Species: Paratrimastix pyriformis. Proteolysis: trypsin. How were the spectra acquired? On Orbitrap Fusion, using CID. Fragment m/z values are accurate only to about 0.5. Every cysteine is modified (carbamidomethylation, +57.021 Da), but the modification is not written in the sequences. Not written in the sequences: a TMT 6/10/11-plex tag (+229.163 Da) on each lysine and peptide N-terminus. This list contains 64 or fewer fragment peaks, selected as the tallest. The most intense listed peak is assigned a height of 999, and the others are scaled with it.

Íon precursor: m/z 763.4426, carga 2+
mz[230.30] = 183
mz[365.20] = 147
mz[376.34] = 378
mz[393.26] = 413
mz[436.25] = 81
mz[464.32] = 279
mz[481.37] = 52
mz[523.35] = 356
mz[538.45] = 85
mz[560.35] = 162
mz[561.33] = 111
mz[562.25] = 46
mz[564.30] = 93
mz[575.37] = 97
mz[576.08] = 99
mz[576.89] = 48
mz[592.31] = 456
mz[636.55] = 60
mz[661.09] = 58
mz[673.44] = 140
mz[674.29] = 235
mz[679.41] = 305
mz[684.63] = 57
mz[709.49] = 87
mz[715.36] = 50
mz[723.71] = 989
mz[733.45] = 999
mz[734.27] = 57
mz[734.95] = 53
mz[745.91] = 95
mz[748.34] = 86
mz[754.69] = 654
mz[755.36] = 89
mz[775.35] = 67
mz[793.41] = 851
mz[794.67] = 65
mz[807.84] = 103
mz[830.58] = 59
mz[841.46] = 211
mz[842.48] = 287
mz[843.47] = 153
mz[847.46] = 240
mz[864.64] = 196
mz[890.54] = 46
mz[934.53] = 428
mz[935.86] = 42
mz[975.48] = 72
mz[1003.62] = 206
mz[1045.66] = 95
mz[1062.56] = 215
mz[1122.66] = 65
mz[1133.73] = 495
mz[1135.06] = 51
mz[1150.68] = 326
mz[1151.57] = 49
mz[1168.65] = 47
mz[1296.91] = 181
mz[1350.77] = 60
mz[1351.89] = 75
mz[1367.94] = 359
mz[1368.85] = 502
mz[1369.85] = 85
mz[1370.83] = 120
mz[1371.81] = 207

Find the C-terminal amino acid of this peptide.
The residue is lysine (K).

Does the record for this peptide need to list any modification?
No modification to report.

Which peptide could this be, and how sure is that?
YAQSNPLFK
ID confidence: 0.99
Not ruled out: nothing close

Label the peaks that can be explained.
376.34 [y1], 523.35 [y2], 636.55 [y3], 733.45 [y4], 847.46 [y5], 934.53 [y6], 1062.56 [y7], 1133.73 [y8], 393.26 [b1], 464.32 [b2], 592.31 [b3], 679.41 [b4], 793.41 [b5], 890.54 [b6], 1003.62 [b7], 1150.68 [b8], 830.58 [y5-NH3], 1045.66 [y7-NH3], 575.37 [b3-NH3], 775.35 [b5-H2O], 365.20 [a1], 436.25 [a2], 564.30 [a3], 975.48 [a7], 1122.66 [a8], 754.69 [prec-H2O 2+], 734.27 [y4 isotope], 1151.57 [b8 isotope]